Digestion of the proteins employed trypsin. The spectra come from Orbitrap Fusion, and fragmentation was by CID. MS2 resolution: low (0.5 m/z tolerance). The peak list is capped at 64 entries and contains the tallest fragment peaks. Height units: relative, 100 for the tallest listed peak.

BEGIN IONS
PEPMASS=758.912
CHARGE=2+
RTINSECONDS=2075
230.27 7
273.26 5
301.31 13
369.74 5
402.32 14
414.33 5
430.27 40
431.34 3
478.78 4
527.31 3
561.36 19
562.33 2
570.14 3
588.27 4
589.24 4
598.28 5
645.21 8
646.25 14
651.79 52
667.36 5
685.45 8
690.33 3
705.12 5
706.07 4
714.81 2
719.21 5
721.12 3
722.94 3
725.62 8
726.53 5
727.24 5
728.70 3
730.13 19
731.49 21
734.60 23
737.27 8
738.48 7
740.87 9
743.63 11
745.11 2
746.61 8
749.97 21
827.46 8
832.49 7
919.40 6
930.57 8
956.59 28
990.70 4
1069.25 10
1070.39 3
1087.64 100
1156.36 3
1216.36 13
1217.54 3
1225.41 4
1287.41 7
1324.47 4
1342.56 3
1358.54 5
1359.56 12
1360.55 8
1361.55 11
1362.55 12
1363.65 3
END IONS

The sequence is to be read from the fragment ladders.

Taking the precursor at m/z 758.912 with its charge of 2+, we get a neutral mass of 1515.809 Da.

y-ion ladder, read starting at the C-terminus, from H2O plus a proton (19.018):
y ion 561.36: +542.34 = a gap of unknown composition
y ion 690.33: +128.97 = E
y ion 832.49: +142.16 = maybe A + A
y ion 919.40: +86.91 = S
y ion 990.70: +71.30 = A
y ion 1087.64: +96.94 = P
y ion 1216.36: +128.72 = E
End of the y ladder to MH+: 300.46 = A with the terminal +229.16

b ladder, read from the N-terminal end, beginning with a proton (1.007):
b1 301.31: +300.30 = A with the terminal +229.16
b2 430.27: +128.96 = E
b3 527.31: +97.04 = P
b4 598.28: +70.97 = A
b5 685.45: +87.17 = S
b7 827.46: +142.01 = maybe A + A
b8 956.59: +129.13 = E
b ion 1342.56: +385.97 = a gap of unknown composition
Between the last b ion and the whole peptide (MH+ - H2O): 156.25 = R

From these steps alone: (+229.16)-AEPAS(142.01 Da)E(385.97 Da)R.

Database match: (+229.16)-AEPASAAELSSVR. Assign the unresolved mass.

142.01 = AA (calculated 142.074)
385.97 = LSSV (calculated 386.217)
The peptide's calculated mass is 1515.810 Da.

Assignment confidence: 0.99
Identified fragments: 561.36 (y(5)), 690.33 (y(6) +E), 832.49 (y(8) +AA), 919.40 (y(9) +S), 990.70 (y(10) +A), 1087.64 (y(11) +P), 1216.36 (y(12) +E), 301.31 (b(1) +(+229.16)-A), 430.27 (b(2) +E), 527.31 (b(3) +P), 598.28 (b(4) +A), 685.45 (b(5) +S), 827.46 (b(7) +AA), 956.59 (b(8) +E), 1342.56 (b(12)), 667.36 (b(5)-H2O), 273.26 (a(1)), 402.32 (a(2)), 749.97 (prec-H2O++), 562.33 (y(5) iso1), 1217.54 (y(12) iso1)